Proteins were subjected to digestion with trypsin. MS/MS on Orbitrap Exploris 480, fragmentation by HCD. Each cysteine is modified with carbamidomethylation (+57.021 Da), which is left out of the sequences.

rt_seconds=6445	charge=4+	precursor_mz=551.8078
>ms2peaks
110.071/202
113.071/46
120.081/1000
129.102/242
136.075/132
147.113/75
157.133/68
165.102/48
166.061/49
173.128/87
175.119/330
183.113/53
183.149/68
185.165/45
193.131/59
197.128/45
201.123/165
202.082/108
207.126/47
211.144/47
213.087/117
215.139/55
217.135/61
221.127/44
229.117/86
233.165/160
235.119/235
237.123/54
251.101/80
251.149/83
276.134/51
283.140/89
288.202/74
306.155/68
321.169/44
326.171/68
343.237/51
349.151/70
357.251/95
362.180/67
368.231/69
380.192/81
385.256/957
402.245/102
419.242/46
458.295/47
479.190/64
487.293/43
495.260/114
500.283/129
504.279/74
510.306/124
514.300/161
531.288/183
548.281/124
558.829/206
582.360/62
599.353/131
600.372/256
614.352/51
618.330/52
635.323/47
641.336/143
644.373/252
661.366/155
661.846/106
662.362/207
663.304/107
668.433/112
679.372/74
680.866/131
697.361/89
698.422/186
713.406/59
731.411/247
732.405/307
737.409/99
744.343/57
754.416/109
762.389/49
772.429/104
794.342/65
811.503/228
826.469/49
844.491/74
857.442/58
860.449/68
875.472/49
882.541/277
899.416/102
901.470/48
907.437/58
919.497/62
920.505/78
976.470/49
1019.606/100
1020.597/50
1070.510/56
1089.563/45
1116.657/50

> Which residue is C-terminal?
R (arginine).

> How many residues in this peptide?
Length: 20 residues.

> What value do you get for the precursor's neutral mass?
The neutral mass is 2203.202 Da, from (m/z − 1.00728) × 4.

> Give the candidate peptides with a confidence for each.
{"KTLISGMIDEPHAIVVDPLR": 0.99}

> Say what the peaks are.
* 110.071 = immonium H
* 175.119 = y1
* 193.131 = y3^2
* 288.202 = y2
* 306.155 = int. PHA
* 326.171 = int. DPL
* 343.237 = b3
* 368.231 = y3-NH3
* 385.256 = y3
* 419.242 = int. PHAI
* 479.190 = int. DEPH
* 500.283 = y4
* 510.306 = y9^2
* 558.829 = y10^2
* 582.360 = b6-H2O
* 599.353 = y5
* 600.372 = b6
* 614.352 = y11-H2O^2
* 661.846 = b12^2
* 680.866 = y12^2
* 697.361 = b13^2
* 698.422 = y6
* 713.406 = b7-H2O
* 731.411 = b7
* 737.409 = y13^2
* 811.503 = y7
* 844.491 = b8
* 882.541 = y8
* 901.470 = b17-H2O^2
* 1019.606 = y9
* 1116.657 = y10

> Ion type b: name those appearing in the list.
b3, b6, b7, b8, b12 and b13.

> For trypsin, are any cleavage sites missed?
Yes: after K1 (1 in all).

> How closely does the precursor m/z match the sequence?
Error -0.6 ppm vs. calculated m/z 551.8081.